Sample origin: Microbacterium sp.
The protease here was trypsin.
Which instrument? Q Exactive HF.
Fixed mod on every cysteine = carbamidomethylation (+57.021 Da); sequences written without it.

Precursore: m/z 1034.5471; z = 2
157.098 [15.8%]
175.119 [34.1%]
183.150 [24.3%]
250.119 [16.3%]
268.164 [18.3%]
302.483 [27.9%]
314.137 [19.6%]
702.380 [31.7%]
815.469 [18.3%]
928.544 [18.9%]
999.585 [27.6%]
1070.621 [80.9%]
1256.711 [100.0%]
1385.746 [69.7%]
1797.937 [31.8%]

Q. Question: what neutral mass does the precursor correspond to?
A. 2067.080 Da, i.e. (m/z − 1.00728) × 2.

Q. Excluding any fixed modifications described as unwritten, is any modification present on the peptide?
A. Negative.

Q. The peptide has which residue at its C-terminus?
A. R, that is, arginine.

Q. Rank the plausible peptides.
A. GVNPTDVEWAALLAEVVER (fairly confident)

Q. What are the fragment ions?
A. 175.119 is y1 +R, 702.380 is y6, 815.469 is y7 +L, 928.544 is y8 +L, 999.585 is y9 +A, 1070.621 is y10 +A, 1256.711 is y11 +W, 1385.746 is y12 +E, 1797.937 is y16, 157.098 is b2 +GV, 314.137 is int PTD

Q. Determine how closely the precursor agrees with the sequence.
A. Error in ppm: +7.7 (calculated m/z 1034.5391).

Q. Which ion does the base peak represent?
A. The peak at m/z 1256.711 belongs to y11, i.e. the last 11 residues (WAALLAEVVER), charge 1+.

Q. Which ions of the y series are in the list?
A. y1, y6, y7, y8, y9, y10, y11, y12 and y16.

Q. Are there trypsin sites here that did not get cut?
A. None.